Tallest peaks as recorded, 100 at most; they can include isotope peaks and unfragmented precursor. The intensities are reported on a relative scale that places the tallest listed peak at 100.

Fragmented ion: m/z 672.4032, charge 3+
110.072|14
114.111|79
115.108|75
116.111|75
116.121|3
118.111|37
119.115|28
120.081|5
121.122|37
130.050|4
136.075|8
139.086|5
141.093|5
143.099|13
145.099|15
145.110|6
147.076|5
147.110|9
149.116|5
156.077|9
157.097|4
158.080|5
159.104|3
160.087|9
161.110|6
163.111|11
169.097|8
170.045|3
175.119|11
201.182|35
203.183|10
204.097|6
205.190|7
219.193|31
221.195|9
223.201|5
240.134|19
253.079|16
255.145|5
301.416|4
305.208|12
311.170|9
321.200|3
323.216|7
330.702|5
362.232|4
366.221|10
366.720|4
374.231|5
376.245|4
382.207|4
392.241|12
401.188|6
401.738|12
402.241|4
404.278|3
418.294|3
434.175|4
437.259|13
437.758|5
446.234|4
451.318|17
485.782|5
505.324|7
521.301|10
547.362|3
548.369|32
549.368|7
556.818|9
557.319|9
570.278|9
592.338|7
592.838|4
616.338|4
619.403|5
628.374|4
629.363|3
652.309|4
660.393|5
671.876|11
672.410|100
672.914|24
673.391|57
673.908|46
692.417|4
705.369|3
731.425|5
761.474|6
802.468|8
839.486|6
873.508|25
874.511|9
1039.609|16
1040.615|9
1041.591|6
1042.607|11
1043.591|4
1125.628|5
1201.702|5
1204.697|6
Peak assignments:
| m/z | ion |
|---|---|
| 451.32 | y1 |
| 548.37 | y2 |
| 619.40 | y3 |
| 761.47 | y5 |
| 376.25 | b1 |
| 660.39 | b5 |
| 731.43 | b6 |
| 802.47 | b7 |
| 873.51 | b8 |
| 1041.59 | b10 |
| 1125.63 | y10-17 |
| 305.21 | intact tag |
| 114.11 | tag reporter |
| 115.11 | tag reporter |
| 116.11 | tag reporter |
| 116.12 | tag reporter |
| 118.11 | tag reporter |
| 119.12 | tag reporter |
| 121.12 | tag reporter |
| 549.37 | y2 isotope |
| 874.51 | b8 isotope |
Peptide: (itraq8)-AAAAAAAAPAAAAAAAPK(itraq8)
Certainty: 99%
Mods: an iTRAQ 8-plex tag on the N-terminus and an iTRAQ 8-plex tag on K18 | Elemental formula: C75[13C]14H151N25[15N]2O25 | Theoretical neutral mass: 2014.1785 Da | Mass error: +4.6 ppm | Protein: 60S acidic ribosomal protein P0 (C7M84_022653, A0A3R7T0I1) | Residues: 276-293

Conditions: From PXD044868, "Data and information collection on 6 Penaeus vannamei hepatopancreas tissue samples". The sample is from Penaeus vannamei. Shrimp (Penaeus vannamei) were injected with dsRNA against interferon regulatory factor (PvIRF) or control EGFP dsRNA, then infected with white spot syndrome virus 12 h later. Hepatopancreas was collected 12 h after infection, pooled into three subgroups per group, and profiled by iTRAQ quantitative proteomics. Sample details: material: hepatopancreas; treatment: white spot syndrome virus infection; time: 12 h post infection. Peptides were produced with trypsin as the protease. Instrument = Q Exactive HF.